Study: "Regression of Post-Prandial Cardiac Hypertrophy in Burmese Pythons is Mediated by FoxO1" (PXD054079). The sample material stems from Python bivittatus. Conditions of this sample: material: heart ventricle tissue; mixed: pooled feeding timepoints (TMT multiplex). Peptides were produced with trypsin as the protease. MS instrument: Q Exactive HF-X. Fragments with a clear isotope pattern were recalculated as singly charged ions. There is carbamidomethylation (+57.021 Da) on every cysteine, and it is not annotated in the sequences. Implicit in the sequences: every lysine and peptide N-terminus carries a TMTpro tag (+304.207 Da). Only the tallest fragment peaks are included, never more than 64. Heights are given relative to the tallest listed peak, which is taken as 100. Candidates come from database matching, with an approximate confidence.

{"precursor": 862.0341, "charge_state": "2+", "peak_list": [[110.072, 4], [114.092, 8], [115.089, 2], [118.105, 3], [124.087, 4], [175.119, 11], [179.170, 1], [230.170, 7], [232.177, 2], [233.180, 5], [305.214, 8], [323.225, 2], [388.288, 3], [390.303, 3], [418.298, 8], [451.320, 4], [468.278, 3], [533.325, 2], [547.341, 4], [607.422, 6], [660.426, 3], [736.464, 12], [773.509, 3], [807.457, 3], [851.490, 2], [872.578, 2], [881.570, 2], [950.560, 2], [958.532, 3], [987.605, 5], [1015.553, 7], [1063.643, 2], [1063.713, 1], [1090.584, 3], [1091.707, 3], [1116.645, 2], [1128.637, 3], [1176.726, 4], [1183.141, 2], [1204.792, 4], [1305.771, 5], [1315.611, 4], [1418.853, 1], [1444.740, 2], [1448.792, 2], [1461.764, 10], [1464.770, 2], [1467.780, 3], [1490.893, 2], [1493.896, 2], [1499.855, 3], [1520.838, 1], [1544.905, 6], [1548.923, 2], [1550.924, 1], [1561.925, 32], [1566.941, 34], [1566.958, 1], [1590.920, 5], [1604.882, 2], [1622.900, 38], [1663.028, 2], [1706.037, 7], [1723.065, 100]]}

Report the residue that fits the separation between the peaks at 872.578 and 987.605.
Delta = 115.027; match: aspartate (D) (residue mass 115.027).

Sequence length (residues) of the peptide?
It has 9 residues.

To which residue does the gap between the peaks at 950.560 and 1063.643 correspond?
The difference is 113.083, which corresponds to leucine or isoleucine (L/I), residue mass 113.084.

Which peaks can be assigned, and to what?
m/z 175.119: y1
m/z 305.214: cleaved tag
m/z 390.303: a1
m/z 418.298: b1
m/z 547.341: b2
m/z 607.422: y2
m/z 660.426: b3
m/z 736.464: y3
m/z 773.509: b4
m/z 851.490: y4
m/z 872.578: b5
m/z 950.560: y5
m/z 987.605: b6
m/z 1063.643: y6
m/z 1116.645: b7
m/z 1176.726: y7
m/z 1305.771: y8
m/z 1723.065: precursor

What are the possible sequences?
LELLVDEKR
Confidence: 99%

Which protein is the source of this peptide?
Laminin subunit alpha-4 (LAMA4, A0A9F2R0Q6), residues 1323 to 1331.

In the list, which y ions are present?
y1, y2, y3, y4, y5, y6, y7 and y8.

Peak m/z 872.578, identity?
The ion b5 accounts for m/z 872.578: the first 5 residues (LELLV), charge 1+.

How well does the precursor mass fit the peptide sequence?
Against the calculated m/z of 862.0341, the error is 0.0 ppm.